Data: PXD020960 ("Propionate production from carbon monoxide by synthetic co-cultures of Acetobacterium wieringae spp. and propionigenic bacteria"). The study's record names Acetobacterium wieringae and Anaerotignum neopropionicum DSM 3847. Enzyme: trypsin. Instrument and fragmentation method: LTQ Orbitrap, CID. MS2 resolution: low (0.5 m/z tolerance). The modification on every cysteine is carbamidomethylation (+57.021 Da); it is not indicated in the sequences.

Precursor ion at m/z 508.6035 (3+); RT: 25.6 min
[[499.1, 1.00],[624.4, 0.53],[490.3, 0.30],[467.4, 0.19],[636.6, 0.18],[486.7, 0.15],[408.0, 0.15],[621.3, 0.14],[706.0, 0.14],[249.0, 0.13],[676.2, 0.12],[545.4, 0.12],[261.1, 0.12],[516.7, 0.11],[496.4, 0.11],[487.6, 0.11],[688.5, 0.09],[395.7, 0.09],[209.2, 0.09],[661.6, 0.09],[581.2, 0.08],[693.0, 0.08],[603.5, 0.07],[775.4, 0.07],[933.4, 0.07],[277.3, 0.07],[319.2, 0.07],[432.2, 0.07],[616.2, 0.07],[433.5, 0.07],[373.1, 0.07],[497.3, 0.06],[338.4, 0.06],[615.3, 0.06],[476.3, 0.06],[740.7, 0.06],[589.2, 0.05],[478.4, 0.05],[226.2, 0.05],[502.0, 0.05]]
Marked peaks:
* 319.2 = y3
* 581.2 = y10 2+
* 624.4 = y11 2+
* 706.0 = y12 2+
* 277.3 = b2
* 261.1 = b4 2+
* 603.5 = b10 2+
Assignment: IYSRPFVDNIGSR
Est. probability: 99%
Close rivals: nothing close
Mods: none | Molecular formula: C68H106N20O20 | Theoretical neutral mass: 1522.7892 Da | Precursor mass error: -0.4 ppm | Bond coverage: 5 of 12 | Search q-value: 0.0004 | Protein: GNAT family N-acetyltransferase (ydaF_2, A0A1F2PK56) | Position in protein: 121-133